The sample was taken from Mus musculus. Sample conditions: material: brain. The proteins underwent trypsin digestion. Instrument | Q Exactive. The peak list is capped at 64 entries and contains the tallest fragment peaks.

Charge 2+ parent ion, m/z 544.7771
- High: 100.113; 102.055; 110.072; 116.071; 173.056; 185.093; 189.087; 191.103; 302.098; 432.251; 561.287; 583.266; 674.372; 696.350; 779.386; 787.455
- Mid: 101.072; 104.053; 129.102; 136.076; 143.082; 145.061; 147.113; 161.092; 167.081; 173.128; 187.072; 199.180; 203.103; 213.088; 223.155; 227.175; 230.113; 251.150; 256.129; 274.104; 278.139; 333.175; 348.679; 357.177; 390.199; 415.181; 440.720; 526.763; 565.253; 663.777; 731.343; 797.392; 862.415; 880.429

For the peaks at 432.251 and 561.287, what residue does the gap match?
A residue mass of 129.043, that of glutamate (E), matches the observed gap of 129.036.

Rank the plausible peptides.
  DGEIIEVGEK, very high

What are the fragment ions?
674.372: y(6) | 302.098: b(3) | 102.055: E immonium | 787.455: y(7) | 173.056: b(2) | 561.287: y(5) | 432.251: y(4) | 129.102: y(1)-H2O | 333.175: y(3) | 145.061: a(2) | 147.113: y(1) | 274.104: a(3) | 415.181: b(4)

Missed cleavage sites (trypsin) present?
No missed sites.

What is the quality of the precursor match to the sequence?
Theoretical m/z 544.7771; mass error -0.1 ppm.

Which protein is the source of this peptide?
Echinoderm microtubule-associated protein-like 6 (Eml6, Q5SQM0), residues 1665 to 1674.

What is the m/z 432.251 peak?
Ion y(4) is the peak at m/z 432.251: the last 4 residues (VGEK), charge 1+.